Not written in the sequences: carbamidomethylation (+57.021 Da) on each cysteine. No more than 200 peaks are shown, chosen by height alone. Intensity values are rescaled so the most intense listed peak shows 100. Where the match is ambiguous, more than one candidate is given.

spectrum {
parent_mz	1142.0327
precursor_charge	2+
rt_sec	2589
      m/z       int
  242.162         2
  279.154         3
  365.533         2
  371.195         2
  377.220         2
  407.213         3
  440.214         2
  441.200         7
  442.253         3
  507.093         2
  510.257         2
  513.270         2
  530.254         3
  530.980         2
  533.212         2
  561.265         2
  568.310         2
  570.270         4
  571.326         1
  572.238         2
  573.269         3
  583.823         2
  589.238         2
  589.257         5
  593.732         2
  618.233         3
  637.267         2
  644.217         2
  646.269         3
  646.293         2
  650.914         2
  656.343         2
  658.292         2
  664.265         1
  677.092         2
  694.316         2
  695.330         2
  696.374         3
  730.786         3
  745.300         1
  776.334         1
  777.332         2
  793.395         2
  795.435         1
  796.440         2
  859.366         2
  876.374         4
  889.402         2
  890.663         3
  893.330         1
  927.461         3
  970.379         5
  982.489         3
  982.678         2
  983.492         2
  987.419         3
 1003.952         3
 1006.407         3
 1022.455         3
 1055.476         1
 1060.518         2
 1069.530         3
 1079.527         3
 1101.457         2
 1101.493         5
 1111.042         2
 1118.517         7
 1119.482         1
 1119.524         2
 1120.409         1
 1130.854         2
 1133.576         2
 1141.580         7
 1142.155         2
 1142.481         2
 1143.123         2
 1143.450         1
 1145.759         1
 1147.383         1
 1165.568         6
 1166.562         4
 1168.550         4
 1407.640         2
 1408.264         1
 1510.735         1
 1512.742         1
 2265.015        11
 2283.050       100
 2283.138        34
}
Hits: {"QLESMGETELPSSTVGEMVMK": "probable"}
Modified residues: none
Calculated mass: 2282.0480 Da
Precursor mass error: +1.2 ppm
Explained intensity: 45%
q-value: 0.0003
Protein: Transcriptional repressor NrdR (nrdR, B8H533)
Neutral mass: 2282.051 Da
Order not shown by the fragments: Q1-E3, S4-M5, E7-T8, E9-L10, P11-T14, G16-M18, V19-K21
Peak assignments: prec at 2283.050, b4-NH3 at 441.200, b10 at 1118.517, y11 at 1165.568, b5 at 589.257, b10-NH3 at 1101.493, b8 at 876.374, y11 iso1 at 1166.562, b9-H2O at 987.419, y6 at 694.316, y3 at 377.220, y13-H2O++ at 695.330, b3 at 371.195, b5-NH3 at 572.238, y7 at 793.395, b4-H2O at 440.214, b6 at 646.293, b10 iso1 at 1119.524, b8-NH3 at 859.366

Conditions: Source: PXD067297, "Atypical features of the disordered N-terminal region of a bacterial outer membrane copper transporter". The analysed material came from Caulobacter vibrioides NA1000. Recorded for this sample: strain: NA1000; medium: PYE. Peptides were generated by digestion with trypsin. These spectra were measured on timsTOF Pro.